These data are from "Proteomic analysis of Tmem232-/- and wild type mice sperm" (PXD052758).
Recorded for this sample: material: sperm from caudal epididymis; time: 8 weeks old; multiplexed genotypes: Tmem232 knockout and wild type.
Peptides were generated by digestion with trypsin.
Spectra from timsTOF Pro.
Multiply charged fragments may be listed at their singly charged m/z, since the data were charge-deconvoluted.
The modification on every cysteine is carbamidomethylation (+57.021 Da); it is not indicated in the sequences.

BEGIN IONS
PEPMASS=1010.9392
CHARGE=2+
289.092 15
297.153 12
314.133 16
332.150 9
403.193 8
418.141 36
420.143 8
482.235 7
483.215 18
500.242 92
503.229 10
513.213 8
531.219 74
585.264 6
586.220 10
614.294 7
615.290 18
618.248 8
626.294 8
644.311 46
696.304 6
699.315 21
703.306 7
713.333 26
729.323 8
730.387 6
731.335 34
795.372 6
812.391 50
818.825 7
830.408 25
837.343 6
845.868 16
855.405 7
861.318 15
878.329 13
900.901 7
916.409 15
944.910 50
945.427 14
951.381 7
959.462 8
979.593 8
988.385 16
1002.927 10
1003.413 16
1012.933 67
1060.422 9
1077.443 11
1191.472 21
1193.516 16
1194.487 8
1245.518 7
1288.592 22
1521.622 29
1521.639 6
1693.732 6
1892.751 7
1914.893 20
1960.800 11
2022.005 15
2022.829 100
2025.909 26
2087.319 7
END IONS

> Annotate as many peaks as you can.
{"y4": 403.193, "y5": 500.242, "y6": 614.294, "y9": 916.409, "y11": 1191.472, "b2": 289.092, "b3": 418.141, "b4": 531.219, "b5": 644.311, "b6": 731.335, "b7": 830.408, "b8": 945.427, "b13": 1521.639, "y5-NH3": 483.215, "b4-H2O": 513.213, "b5-H2O": 626.294, "b6-H2O": 713.333, "b7-H2O": 812.391, "a4": 503.229, "PAQ internal": 297.153}

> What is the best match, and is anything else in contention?
CQEILSVDCSTNNPAQAN (prob. 0.99)

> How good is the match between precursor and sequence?
Error +0.6 ppm vs. calculated m/z 1010.9386.